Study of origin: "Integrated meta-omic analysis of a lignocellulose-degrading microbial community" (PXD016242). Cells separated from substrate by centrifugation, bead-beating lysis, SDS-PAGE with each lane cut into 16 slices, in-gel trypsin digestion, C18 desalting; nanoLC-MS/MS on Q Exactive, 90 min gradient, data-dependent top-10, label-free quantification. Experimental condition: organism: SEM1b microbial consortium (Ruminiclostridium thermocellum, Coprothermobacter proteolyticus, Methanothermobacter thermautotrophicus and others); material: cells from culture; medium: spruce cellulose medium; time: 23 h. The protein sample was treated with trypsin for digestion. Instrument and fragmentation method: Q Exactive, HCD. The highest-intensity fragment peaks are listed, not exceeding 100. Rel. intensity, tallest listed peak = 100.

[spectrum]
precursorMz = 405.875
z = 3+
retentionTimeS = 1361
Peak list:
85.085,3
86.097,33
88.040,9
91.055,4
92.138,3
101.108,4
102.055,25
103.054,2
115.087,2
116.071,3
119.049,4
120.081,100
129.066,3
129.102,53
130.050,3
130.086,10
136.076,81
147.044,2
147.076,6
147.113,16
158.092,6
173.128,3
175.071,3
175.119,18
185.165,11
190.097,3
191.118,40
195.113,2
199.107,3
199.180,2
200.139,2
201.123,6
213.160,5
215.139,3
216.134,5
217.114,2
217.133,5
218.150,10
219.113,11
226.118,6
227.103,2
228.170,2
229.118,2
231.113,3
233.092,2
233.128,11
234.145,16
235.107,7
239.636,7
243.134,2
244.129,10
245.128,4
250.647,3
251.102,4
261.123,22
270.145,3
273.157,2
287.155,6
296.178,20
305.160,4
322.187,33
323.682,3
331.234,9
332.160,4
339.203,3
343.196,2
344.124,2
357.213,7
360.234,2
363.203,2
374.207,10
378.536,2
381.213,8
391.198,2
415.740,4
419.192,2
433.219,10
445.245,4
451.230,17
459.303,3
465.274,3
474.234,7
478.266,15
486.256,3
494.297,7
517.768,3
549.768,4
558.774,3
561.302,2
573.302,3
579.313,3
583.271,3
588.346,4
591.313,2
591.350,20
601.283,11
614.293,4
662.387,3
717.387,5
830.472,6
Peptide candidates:
#1 VKDFM[Oxidation]TPFSK - 0.99
Modified residues: oxidation on M5 | Calculated monoisotopic mass: 1214.6005 Da | Backbone bonds with an ion: 8 of 9 | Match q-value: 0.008 | Taxon: Acetivibrio thermocellus | Precursor neutral mass: 1214.603 Da | Residues whose order the peaks leave open: F4-M5
Fragment assignments: 147.113 -> y1 | 234.145 -> y2 | 381.213 -> y3 | 478.266 -> y4 | 239.636 -> y4++ | 579.313 -> y5 | 558.774 -> y9++ | 228.170 -> b2 | 343.196 -> b3 | 129.102 -> y1-H2O | 130.086 -> y1-NH3 | 216.134 -> y2-H2O | 363.203 -> y3-H2O | 561.302 -> y5-H2O | 549.768 -> y9-H2O++ | 573.302 -> b5-CH4SO | 332.160 -> internal PFS | 391.198 -> internal KDF | 88.040 -> imm(D) | 101.108 -> imm(K) | 120.081 -> imm(F)